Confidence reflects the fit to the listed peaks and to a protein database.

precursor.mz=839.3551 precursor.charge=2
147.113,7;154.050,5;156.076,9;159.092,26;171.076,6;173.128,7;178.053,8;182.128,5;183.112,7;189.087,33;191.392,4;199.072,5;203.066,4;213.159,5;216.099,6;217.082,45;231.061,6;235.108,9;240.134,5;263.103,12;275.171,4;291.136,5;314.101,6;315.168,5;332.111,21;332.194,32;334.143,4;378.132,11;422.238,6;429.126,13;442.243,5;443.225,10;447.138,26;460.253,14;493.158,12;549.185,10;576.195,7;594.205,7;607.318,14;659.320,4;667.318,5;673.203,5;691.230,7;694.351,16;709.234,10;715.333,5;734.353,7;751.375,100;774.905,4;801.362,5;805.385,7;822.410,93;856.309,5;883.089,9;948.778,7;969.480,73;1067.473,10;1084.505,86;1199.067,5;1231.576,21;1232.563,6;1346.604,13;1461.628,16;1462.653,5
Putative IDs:
1. SEDDFDFAGSFQGQK | high, 99%
Modified residues: none
Explained intensity: 82%
Cleavages seen: 13 of 14
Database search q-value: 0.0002
Source protein: CCAAT/enhancer-binding protein zeta (Cebpz, P53569)
Residues: 949-963
Residues the ladder does not order: S1-E2
Annotation:
mz,ion
147.113,y1
275.171,y2
332.194,y3
460.253,y4
607.318,y5
694.351,y6
751.375,y7
822.410,y8
969.480,y9
1084.505,y10
1231.576,y11
1346.604,y12
1461.628,y13
217.082,b2
332.111,b3
447.138,b4
594.205,b5
709.234,b6
856.309,b7
315.168,y3-NH3
442.243,y4-H2O
443.225,y4-NH3
734.353,y7-NH3
805.385,y8-NH3
1067.473,y10-NH3
199.072,b2-H2O
314.101,b3-H2O
429.126,b4-H2O
576.195,b5-H2O
189.087,a2
203.066,internal-DD-CO
216.099,internal-AGS
231.061,internal-DD
235.108,internal-SF
263.103,internal-DF
334.143,internal-DFA
378.132,internal-DDF
493.158,internal-DDFD

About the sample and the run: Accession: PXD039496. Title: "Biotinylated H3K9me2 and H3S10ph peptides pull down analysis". Source organism: Mus musculus. Conditions of this sample: strain: EGFP-SSC cell line; material: spermatogonial stem cell lysate; time: 48 h differentiation co-culture; extract: biotin-streptavidin peptide pull-down, on-bead digest. The proteins were cleaved with trypsin. Data acquired on Orbitrap Fusion Lumos. Multiply charged fragments may be listed at their singly charged m/z, since the data were charge-deconvoluted.